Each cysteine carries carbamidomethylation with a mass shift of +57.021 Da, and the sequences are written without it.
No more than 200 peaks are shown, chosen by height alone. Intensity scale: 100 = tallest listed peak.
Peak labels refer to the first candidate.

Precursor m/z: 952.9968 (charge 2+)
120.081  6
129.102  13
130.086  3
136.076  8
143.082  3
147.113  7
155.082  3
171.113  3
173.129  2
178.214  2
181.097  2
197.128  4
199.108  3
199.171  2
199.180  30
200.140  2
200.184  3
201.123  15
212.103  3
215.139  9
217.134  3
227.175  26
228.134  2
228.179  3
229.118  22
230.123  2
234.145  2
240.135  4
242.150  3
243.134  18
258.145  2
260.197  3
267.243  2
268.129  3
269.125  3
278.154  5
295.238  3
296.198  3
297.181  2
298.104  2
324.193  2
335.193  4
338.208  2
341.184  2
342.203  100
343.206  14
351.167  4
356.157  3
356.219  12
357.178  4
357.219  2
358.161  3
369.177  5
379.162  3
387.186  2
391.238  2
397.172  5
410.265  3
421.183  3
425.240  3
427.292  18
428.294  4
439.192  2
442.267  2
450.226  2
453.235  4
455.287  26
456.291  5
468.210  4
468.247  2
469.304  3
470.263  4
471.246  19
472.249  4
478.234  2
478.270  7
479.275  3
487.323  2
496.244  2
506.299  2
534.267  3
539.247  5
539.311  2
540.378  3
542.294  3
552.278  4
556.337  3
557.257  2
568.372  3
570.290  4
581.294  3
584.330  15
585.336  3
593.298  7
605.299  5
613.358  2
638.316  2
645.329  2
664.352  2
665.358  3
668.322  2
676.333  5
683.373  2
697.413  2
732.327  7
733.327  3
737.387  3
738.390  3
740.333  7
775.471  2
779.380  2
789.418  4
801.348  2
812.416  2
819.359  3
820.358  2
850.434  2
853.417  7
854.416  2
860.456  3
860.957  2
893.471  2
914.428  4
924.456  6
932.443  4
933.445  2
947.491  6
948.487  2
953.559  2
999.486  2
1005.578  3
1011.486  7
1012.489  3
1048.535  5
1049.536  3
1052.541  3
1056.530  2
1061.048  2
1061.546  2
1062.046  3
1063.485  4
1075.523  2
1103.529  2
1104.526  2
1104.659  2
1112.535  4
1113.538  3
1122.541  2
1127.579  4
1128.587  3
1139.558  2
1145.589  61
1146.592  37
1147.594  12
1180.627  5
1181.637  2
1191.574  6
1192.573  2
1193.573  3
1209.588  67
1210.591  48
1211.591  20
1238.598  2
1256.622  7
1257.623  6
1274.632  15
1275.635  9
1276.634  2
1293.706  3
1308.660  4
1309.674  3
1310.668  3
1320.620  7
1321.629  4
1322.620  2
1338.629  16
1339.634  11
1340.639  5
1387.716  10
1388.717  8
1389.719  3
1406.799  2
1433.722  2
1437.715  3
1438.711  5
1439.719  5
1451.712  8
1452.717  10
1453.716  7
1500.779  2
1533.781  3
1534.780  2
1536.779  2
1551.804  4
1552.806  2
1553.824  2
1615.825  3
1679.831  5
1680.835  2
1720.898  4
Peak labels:
* 129.102 = y1-H2O
* 130.086 = y1-NH3
* 147.113 = y1
* 201.123 = a2
* 229.118 = b2
* 230.123 = b2+i
* 260.197 = y2
* 324.193 = b3-H2O
* 338.208 = int LEL-H2O
* 342.203 = b3
* 343.206 = b3+i
* 356.219 = int LEL
* 357.219 = int LEL+i
* 358.161 = int DLE
* 428.294 = int LSKV
* 453.235 = b4-H2O
* 471.246 = b4
* 472.249 = b4+i
* 556.337 = a5
* 584.330 = b5
* 585.336 = b5+i
* 613.358 = y5-H2O
* 1256.622 = b11-H2O
* 1257.623 = b11-H2O+i
* 1274.632 = b11
* 1275.635 = b11+i
* 1276.634 = b11+2i
* 1387.716 = b12
* 1388.717 = b12+i
* 1389.719 = b12+2i
Rank 1: LDLELSKVM[Oxidation]NN[Deamidated]LEEIK - 75% or LDLELSKVM[Oxidation]N[Deamidated]NLEEIK - 25%
Same sequence; the site is what is uncertain.

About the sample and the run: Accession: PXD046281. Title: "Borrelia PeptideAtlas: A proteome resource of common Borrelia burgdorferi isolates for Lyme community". The biological material was derived from Borreliella burgdorferi. Sample details: run type: fraction series; strain: B31-5A4; extract: total proteome, high pH reversed-phase fractionation; fraction: fraction 5.